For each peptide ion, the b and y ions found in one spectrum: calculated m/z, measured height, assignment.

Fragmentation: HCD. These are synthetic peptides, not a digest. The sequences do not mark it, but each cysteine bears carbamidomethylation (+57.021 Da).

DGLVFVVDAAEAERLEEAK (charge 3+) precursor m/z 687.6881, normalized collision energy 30
147.113=14(y1) 173.056=5(b2) 218.150=17(y2) 286.140=73(b3) 347.193=4(y3) 385.208=16(b4)
476.235=3(y4) 532.277=6(b5) 573.293=3(y10^2+) 608.812=9(y11^2+) 631.345=4(b6) 666.326=16(y12^2+)
715.860=31(y13^2+) 745.420=20(y6) 765.394=40(y14^2+) 838.928=100(y15^2+) 874.463=4(y7) 888.462=31(y16^2+)
945.500=7(y8) 1074.543=5(y9) 1145.580=6(y10) 1216.617=3(y11) 1331.644=7(y12) 1430.712=4(y13)

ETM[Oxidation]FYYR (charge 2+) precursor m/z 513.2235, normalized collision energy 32
175.119=29(y1) 231.098=3(b2) 324.661=1(y4^2+) 338.182=70(y2) 378.133=2(b3) 398.178=5(y5^2+)
448.702=2(y6^2+) 501.246=80(y3) 648.314=100(y4) 795.349=15(y5) 896.397=1(y6)

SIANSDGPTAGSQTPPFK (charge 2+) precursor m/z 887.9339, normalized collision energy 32
147.113=4(y1) 201.123=22(b2) 272.160=10(b3) 294.181=4(y2) 386.203=6(b4) 391.234=13(y3)
473.235=4(b5) 488.287=100(y4) 589.334=12(y5) 804.425=6(y7) 844.418=8(y17^2+) 861.446=32(y8)
932.484=10(y9) 1033.531=4(y10) 1130.584=18(y11) 1187.605=21(y12) 1302.632=12(y13) 1389.664=7(y14)

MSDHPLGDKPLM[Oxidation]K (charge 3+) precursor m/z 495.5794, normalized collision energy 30
147.113=23(y1) 219.080=8(b2) 252.646=10(y4^2+) 294.148=8(y2) 316.694=7(y5^2+) 402.718=8(y7^2+)
407.232=5(y3) 459.260=4(y8^2+) 471.166=15(b4) 504.285=37(y4) 507.786=31(y9^2+) 568.218=3(b5)
576.316=26(y10^2+) 632.380=10(y5) 633.829=12(y11^2+) 677.345=100(y12^2+) 738.324=4(b7) 804.428=18(y7)
853.351=9(b8) 917.512=6(y8) 1014.565=29(y9)

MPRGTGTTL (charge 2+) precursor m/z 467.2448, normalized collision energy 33
132.102=87(y1) 229.101=1(b2) 233.150=74(y2) 300.650=1(b6^2+) 351.174=2(b7^2+) 385.202=10(b3)
442.223=2(b4) 543.271=9(b5) 600.292=43(b6) 701.340=100(b7) 705.389=8(y7)

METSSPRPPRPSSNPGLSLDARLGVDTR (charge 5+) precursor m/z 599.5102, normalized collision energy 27
175.119=3(y1) 261.090=42(b2) 276.167=100(y2) 362.138=2(b3) 444.257=86(y8^2+) 490.607=6(y14^3+)
501.770=7(y9^2+) 558.312=9(y10^2+) 560.270=5(b16^3+) 601.828=26(y11^2+) 658.370=9(y12^2+) 735.729=6(y21^3+)
762.865=16(b14^2+) 820.114=35(y23^3+) 839.902=12(b16^2+) 896.444=7(b17^2+) 939.960=3(b18^2+) 940.475=4(b27^3+)

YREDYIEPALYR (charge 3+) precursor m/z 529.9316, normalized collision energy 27
175.119=4(y1) 261.655=1(y4^2+) 282.624=1(b4^2+) 310.182=61(y5^2+) 320.172=1(b2) 338.182=9(y2)
364.156=2(b5^2+) 374.703=1(y6^2+) 420.698=2(b6^2+) 449.214=1(b3) 451.266=10(y3) 485.219=2(b7^2+)
522.303=15(y4) 533.746=1(b8^2+) 564.241=11(b4) 619.356=100(y5) 727.305=51(b5) 748.399=15(y6)
840.389=28(b6) 861.483=1(y7) 969.431=20(b7) 1137.521=1(b9)

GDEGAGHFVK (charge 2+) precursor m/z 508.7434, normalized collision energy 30
147.113=62(y1) 173.056=55(b2) 246.181=21(y2) 302.098=16(b3) 329.687=5(y6^2+) 358.198=24(y7^2+)
359.120=5(b4) 393.250=17(y3) 422.719=38(y8^2+) 430.157=6(b5) 480.233=22(y9^2+) 530.309=12(y4)
587.330=53(y5) 624.237=10(b7) 658.367=30(y6) 715.389=100(y7) 771.306=12(b8) 844.431=26(y8)
870.374=22(b9)

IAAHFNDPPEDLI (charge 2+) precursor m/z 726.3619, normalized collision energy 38
132.102=12(y1) 185.128=9(b2) 245.186=12(y2) 385.185=11(b7^2+) 393.224=36(b4) 433.711=8(b8^2+)
540.293=24(b5) 634.301=5(y11^2+) 654.336=14(b6) 683.361=12(y6) 769.363=100(b7) 866.416=18(b8)
1207.538=12(b11)

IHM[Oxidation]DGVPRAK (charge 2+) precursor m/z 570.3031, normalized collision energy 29
251.150=100(b2) 398.186=10(b3) 471.304=15(y4) 513.761=83(y9^2+) 627.394=12(y6) 742.421=21(y7)
889.456=77(y8)

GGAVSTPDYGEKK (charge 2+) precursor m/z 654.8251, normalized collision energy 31
115.050=1(b2) 147.113=3(y1) 186.087=53(b3) 275.208=8(y2) 285.156=19(b4) 372.188=6(b5)
404.250=1(y3) 418.711=10(y7^2+) 461.272=6(y4) 469.235=5(y8^2+) 473.235=4(b6) 512.751=7(y9^2+)
597.804=4(y11^2+) 624.335=24(y5) 626.314=2(y12^2+) 685.315=1(b8) 739.362=5(y6) 836.415=86(y7)
937.463=30(y8) 1024.495=100(y9) 1123.563=7(y10)

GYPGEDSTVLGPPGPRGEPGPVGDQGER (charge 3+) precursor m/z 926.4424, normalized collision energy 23
175.119=2(y1) 221.092=7(b2) 318.145=2(b3) 375.166=2(b4) 429.209=1(y8^2+) 489.242=15(y4)
504.209=3(b5) 506.246=7(y10^2+) 604.269=1(y5) 619.236=1(b6) 661.290=2(y6) 706.268=2(b7)
725.855=2(y14^2+) 754.366=2(y15^2+) 760.358=1(y7) 802.892=5(y16^2+) 807.316=2(b8) 851.419=61(y17^2+)
857.411=4(y8) 879.930=100(y18^2+) 883.921=1(b18^2+) 906.384=4(b9) 914.433=1(y9) 936.472=63(y19^2+)
986.006=19(y20^2+) 1011.485=9(y10) 1019.468=6(b10) 1036.530=15(y21^2+) 1076.490=3(b11) 1080.046=19(y22^2+)
1137.559=20(y23^2+) 1173.542=1(b12) 1197.549=1(y12) 1202.080=6(y24^2+) 1230.591=18(y25^2+) 1270.595=3(b13)
1279.118=26(y26^2+) 1766.834=1(b18)